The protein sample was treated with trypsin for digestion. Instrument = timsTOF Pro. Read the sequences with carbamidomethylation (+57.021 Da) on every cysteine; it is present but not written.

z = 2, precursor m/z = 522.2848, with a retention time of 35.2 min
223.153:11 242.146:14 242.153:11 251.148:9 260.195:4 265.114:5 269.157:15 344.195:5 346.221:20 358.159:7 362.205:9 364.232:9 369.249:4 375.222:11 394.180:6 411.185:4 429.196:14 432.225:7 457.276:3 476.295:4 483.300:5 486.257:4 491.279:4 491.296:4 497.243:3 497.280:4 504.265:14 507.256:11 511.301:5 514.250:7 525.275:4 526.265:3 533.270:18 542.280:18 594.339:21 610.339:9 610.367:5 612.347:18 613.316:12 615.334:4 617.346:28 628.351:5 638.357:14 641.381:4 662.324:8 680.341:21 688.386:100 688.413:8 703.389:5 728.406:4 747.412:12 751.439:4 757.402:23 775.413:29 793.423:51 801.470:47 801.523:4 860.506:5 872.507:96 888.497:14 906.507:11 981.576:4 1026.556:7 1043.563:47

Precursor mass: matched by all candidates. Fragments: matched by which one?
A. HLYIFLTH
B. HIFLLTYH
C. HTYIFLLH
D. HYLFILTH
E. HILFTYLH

E, sequence HILFTYLH. The number of matched b and y ions is 4 for A, 6 for B, 5 for C, 4 for D and 12 for E.

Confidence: confident
Peak identities: y2 (269.157); y3 (432.225); y4 (533.270); y5 (680.341); y6 (793.423); y7 (906.507); b2 (251.148); b3 (364.232); b4 (511.301); b5 (612.347); b6 (775.413); b7 (888.497); y5-H2O (662.324); b3-H2O (346.221); b5-H2O (594.339); b6-H2O (757.402); a2 (223.153); a6 (747.412); a7 (860.506); precursor (1043.563); LFT-H2O internal (344.195); LFT internal (362.205)